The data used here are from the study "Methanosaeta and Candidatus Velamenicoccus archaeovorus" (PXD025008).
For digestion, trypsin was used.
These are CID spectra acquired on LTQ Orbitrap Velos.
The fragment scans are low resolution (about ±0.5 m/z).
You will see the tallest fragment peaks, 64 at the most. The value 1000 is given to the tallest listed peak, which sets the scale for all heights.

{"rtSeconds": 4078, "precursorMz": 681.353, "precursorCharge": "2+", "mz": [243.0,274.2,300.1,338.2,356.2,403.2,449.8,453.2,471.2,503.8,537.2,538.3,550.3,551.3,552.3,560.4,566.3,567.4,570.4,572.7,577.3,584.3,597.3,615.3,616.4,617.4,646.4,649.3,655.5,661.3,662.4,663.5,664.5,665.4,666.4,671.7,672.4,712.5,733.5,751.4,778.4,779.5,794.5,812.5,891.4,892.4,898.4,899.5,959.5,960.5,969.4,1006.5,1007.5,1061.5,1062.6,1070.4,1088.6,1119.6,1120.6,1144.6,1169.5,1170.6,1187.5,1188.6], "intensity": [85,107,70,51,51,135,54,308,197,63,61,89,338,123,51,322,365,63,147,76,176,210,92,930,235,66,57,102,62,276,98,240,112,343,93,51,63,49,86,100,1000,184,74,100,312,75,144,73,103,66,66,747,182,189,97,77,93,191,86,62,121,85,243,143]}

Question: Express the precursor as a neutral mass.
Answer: 1360.691 Da, the result of (m/z minus 1.00728) times 2.

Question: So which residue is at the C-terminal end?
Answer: Arginine, i.e. R.

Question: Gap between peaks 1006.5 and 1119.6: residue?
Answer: The gap amounts to 113.1; the matching residue is leucine or isoleucine (L/I) at residue mass 113.1.

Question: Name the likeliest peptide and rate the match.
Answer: ELIDLVEM(+15.99)EVR, confident

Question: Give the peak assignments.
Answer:
274.2,y2
403.2,y3
550.3,y4
778.4,y6
891.4,y7
1006.5,y8
503.8,y8++
1119.6,y9
560.4,y9++
243.0,b2
356.2,b3
471.2,b4
584.3,b5
812.5,b7
959.5,b8
1088.6,b9
1187.5,b10
661.3,y5-H2O
338.2,b3-H2O
453.2,b4-H2O
566.3,b5-H2O
665.4,b6-H2O
794.5,b7-H2O
1070.4,b9-H2O
1169.5,b10-H2O
655.5,a6
672.4,precursor-H2O++
551.3,y4 isotope
567.4,b5-H2O isotope
662.4,y5-H2O isotope
666.4,b6-H2O isotope
779.5,y6 isotope
892.4,y7 isotope
960.5,b8 isotope
1007.5,y8 isotope
1120.6,y9 isotope
1170.6,b10-H2O isotope
1188.6,b10 isotope

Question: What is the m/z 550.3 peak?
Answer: m/z 550.3, ion y4, the last 4 residues (MEVR), charge 1+.

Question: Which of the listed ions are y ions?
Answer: y2, y3, y4, y6, y7, y8 and y9.

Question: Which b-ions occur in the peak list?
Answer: b2, b3, b4, b5, b7, b8, b9 and b10.

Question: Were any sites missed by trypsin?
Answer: No, none.